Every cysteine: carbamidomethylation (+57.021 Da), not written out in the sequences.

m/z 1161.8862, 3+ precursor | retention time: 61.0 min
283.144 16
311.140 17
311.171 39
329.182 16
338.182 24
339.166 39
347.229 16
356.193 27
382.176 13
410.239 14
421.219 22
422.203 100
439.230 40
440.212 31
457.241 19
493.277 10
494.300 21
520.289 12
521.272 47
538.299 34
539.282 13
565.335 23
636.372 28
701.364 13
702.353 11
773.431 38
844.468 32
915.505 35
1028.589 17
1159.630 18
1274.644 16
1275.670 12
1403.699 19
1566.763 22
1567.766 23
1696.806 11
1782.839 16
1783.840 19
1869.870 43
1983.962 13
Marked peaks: y3+ 347.23; y4+ 494.30; y5+ 565.34; y6+ 636.37; y7+ 773.43; y8+ 844.47; y9+ 915.51; y10+ 1028.59; y11+ 1159.63; y13+ 1403.70; y13++ 702.35; y14+ 1566.76; y16+ 1782.84; y17+ 1869.87; b3+ 356.19; b4+ 457.24; b3-H2O+ 338.18; b3-NH3+ 339.17; b4-H2O+ 439.23; b4-NH3+ 440.21; b5-H2O+ 538.30; b5-NH3+ 539.28; b6-H2O+ 701.36; internal-YF-CO 283.14; internal-YF 311.14; internal-VQT-H2O 311.17; internal-VQT 329.18; internal-YFA 382.18; y14+ M+1 1567.77; y16+ M+1 1783.84
Suggested sequence: QVQTVYFAFDNSTISSEYEDMLAAHAAFLSK
Certainty: confident
Modified residues: none | Chemical formula: C157H231N37O51S | Calculated monoisotopic mass: 3482.6340 Da | Error: +0.8 ppm | Explained intensity: 74% | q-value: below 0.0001 | Organism: Aliivibrio salmonicida | Stretches of unproven order: Q1-Q3, V5-I14, S16-E17, E19-D20, L29-K31

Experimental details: The origin of the sample is Aliivibrio salmonicida LFI1238. Sample details: strain: LFI1238; medium: minimal medium with 1% beta-chitin as sole carbon source; time: mid-exponential phase. Protein digestion was performed with trypsin. For these measurements the instrument was Q Exactive and fragmentation was done by HCD.